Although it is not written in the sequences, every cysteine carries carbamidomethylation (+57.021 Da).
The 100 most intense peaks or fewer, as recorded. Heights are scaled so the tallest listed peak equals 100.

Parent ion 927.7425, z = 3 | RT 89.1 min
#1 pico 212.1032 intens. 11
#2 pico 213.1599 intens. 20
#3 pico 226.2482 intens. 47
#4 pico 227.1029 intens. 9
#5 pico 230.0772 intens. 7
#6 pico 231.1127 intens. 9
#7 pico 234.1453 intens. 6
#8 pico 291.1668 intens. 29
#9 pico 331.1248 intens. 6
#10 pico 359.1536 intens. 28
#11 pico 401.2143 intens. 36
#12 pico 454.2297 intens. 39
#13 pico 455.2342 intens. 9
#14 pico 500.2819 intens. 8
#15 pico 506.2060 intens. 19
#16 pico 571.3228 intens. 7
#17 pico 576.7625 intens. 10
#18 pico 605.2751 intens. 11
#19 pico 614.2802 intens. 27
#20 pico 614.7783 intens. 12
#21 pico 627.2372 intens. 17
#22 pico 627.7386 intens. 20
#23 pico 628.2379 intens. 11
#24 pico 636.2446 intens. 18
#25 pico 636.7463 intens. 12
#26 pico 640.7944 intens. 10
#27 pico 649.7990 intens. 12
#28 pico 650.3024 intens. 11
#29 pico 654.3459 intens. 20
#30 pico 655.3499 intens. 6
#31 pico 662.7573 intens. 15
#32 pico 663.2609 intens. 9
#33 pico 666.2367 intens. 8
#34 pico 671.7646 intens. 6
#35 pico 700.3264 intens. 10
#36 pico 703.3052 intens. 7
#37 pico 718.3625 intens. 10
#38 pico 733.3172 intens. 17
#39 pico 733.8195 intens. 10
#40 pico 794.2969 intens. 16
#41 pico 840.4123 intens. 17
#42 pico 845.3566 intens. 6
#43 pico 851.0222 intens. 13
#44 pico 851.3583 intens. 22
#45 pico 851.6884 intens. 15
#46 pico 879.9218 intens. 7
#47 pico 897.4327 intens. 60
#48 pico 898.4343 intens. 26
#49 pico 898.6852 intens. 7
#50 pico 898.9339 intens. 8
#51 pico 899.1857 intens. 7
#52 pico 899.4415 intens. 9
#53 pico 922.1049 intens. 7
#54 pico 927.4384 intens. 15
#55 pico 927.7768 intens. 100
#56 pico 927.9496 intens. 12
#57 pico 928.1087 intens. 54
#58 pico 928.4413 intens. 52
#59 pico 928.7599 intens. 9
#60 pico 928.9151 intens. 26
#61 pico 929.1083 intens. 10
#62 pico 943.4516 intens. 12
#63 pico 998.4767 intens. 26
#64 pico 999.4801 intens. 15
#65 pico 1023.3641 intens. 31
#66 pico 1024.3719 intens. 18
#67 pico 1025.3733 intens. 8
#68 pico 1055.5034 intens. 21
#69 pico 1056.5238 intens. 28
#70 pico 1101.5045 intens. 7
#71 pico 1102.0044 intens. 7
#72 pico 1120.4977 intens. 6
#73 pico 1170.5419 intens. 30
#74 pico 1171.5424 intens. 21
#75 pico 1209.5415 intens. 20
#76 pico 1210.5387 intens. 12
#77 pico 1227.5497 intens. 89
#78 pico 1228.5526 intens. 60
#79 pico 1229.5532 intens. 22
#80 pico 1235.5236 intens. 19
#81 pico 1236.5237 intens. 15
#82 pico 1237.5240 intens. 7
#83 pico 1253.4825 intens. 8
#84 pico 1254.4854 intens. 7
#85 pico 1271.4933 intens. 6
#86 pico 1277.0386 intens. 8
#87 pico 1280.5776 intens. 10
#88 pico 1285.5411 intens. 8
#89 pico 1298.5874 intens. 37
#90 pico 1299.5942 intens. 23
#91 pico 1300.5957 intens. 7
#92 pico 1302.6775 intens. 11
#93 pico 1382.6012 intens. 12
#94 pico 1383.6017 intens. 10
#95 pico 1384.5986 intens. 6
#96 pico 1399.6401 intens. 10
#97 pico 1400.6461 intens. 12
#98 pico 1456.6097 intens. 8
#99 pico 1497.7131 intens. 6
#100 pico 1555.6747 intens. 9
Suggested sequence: VIPNFM(ox)CQGGDFTAGN(deam)GTGGESIYGSK (99%)
Chemical formula: C118H177N31O43S2 | Calculated mass: 2780.2058 Da | Explained intensity: 53% | Protein: Peptidyl-prolyl cis-trans isomerase CYP18-3 (CYP18-3, P34790) | Location: 63-89 | Protein's organism: Arabidopsis thaliana | Residues whose order the peaks leave open: V1-I2, P3-F5, C7-G10, G20-E21, S22-I23, S26-K27
Matched peaks: 234.1453 = y2 +SK | 291.1668 = y3 +G | 454.2297 = y4 +Y | 654.3459 = y6 +SI | 840.4123 = y8 +GE | 897.4327 = y9 +G | 998.4767 = y10 +T | 1055.5034 = y11 +G | 1170.5419 = y12 +N(deam) | 1227.5497 = y13 +G | 614.2802 = y13²⁺ | 1298.5874 = y14 +A | 649.7990 = y14²⁺ | 1399.6401 = y15 +T | 700.3264 = y15²⁺ | 213.1599 = b2 +VI | 571.3228 = b5 +PNF | 718.3625 = b6 +M(ox) | 1120.4977 = b10 | 1235.5236 = b11 +D | 1382.6012 = b12 +F | 576.7625 = y12-H2O²⁺ | 1209.5415 = y13-H2O | 605.2751 = y13-H2O²⁺ | 1280.5776 = y14-H2O | 640.7944 = y14-H2O²⁺ | 851.3583 = y18-NH3²⁺ | 999.4801 = b9-CH4SO | 212.1032 = internal PN | 230.0772 = internal GGD | 331.1248 = internal GN(deam)GT | 506.2060 = internal PNFM(ox) | 666.2367 = internal PNFM(ox)C | 794.2969 = internal PNFM(ox)CQ | 455.2342 = y4 13C | 614.7783 = y13²⁺ 13C | 650.3024 = y14²⁺ 13C | 655.3499 = y6 13C | 898.4343 = y9 13C | 1171.5424 = y12 13C | 1210.5387 = y13-H2O 13C | 1228.5526 = y13 13C | 1229.5532 = y13 13C2 | 1236.5237 = b11 13C | 1237.5240 = b11 13C2 | 1299.5942 = y14 13C | 1300.5957 = y14 13C2 | 1383.6017 = b12 13C | 1384.5986 = b12 13C2 | 1400.6461 = y15 13C

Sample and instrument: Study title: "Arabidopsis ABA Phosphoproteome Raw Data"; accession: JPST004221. Species: Arabidopsis thaliana. enzyme=trypsin. Peptides were fragmented with HCD and the spectra were recorded on Q Exactive.